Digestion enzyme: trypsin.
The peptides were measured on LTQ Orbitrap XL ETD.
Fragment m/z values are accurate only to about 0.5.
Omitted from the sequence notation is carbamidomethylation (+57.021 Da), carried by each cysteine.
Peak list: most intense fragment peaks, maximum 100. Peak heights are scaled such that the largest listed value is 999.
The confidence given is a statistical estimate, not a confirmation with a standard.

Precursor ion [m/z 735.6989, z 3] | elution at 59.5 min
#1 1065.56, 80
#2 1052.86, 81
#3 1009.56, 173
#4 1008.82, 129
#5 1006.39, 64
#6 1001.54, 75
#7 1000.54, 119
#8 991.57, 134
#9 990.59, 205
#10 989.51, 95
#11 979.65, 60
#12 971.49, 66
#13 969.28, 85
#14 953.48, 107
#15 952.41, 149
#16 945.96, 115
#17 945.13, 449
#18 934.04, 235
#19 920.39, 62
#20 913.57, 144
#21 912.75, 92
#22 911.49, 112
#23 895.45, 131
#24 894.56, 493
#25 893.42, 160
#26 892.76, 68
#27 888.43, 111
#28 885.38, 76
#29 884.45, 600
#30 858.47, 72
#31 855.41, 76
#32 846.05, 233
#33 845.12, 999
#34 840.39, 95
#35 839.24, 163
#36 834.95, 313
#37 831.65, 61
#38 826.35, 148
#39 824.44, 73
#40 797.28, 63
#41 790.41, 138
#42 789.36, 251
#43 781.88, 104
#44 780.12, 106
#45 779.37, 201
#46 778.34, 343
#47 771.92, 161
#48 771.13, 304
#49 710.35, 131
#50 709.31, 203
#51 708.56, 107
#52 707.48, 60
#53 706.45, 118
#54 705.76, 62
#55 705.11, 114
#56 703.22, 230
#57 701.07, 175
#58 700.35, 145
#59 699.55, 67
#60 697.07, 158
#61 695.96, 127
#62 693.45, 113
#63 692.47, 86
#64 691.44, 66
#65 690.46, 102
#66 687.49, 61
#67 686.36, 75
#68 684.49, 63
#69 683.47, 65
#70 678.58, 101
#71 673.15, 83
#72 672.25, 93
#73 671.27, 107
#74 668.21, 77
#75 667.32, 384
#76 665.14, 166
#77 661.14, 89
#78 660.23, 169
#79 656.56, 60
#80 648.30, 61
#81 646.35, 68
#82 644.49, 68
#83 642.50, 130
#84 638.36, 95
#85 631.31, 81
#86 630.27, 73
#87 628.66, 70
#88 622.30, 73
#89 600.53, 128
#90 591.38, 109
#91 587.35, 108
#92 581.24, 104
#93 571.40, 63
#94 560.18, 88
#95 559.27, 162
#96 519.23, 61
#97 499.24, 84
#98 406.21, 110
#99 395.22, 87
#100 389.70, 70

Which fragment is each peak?
b5-H2O = 499.24, b11++ = 600.53, b6-H2O = 646.35, y11++ = 693.45, y13++ = 771.13, y6 = 778.34, y6 isotope = 779.37, y14++ = 845.12, y7 = 893.42, y15++ = 894.56, y16++ = 945.13, y8 = 1006.39, y18++ = 1052.86

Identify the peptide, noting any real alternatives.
{"TSQTVFVGEHLLDPEEFTR": "99%"}